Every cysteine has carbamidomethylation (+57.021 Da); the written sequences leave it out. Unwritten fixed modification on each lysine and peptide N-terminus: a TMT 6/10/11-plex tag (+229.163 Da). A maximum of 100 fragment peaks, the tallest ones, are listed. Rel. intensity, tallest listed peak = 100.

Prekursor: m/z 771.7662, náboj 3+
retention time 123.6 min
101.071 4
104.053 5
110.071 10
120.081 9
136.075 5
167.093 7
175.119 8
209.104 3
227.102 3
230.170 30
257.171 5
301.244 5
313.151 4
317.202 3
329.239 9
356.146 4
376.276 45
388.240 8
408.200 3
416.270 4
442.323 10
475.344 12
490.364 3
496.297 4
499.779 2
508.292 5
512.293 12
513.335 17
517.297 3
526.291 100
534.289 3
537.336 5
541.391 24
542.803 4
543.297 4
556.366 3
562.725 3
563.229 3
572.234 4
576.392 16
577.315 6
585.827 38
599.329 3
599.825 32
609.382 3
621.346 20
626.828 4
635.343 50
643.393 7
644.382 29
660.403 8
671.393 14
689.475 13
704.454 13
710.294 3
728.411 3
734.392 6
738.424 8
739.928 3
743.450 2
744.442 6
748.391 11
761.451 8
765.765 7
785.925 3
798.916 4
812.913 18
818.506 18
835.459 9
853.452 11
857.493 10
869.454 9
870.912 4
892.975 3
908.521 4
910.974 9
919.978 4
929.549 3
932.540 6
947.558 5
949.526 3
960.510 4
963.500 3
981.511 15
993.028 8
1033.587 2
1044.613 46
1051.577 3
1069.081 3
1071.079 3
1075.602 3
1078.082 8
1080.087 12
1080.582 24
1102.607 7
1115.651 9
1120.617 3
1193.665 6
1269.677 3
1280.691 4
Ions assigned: 175.12 is y1 +R, 496.30 is y4 +LAH, 609.38 is y5 +I, 738.42 is y6 +E, 853.45 is y7 +D, 981.51 is y8 +Q, 1080.58 is y9 +V, 1193.67 is y10 +I, 1280.69 is y11 +S, 748.39 is y13^2+ +NT, 993.03 is y17^2+, 329.24 is b1 +V, 442.32 is b2 +L, 541.39 is b3 +V, 704.45 is b4 +Y, 818.51 is b5 +N, 932.54 is b6 +N, 1033.59 is b7 +T, 1120.62 is b8 +S, 963.50 is y8-H2O, 1102.61 is b8-H2O, 301.24 is a1, 765.77 is prec-H2O^3+, 101.07 is immonium Q, 110.07 is immonium H, 136.08 is immonium Y, 230.17 is whole tag
Candidates, best first:
1) VLVYNNTSIVQDEILAHR, 99%
Elemental formula: C100[13C]4H170N27[15N]O31; Monoisotopic mass: 2312.2691 Da; Precursor error: +3.3 ppm; Intensity explained: 26%; Protein match: DNA-directed RNA polymerases I and III subunit RPAC1 (POLR1C, A0ABI7ZC96); Protein positions: 92-109; Protein's organism: Felis catus; Order not shown by the fragments: L15-H17

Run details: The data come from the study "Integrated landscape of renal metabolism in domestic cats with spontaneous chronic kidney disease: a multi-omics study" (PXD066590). This sample is of Felis catus origin. Conditions of this sample: material: kidney medulla. Proteolytic enzyme: trypsin. Data were collected on Orbitrap Fusion Lumos.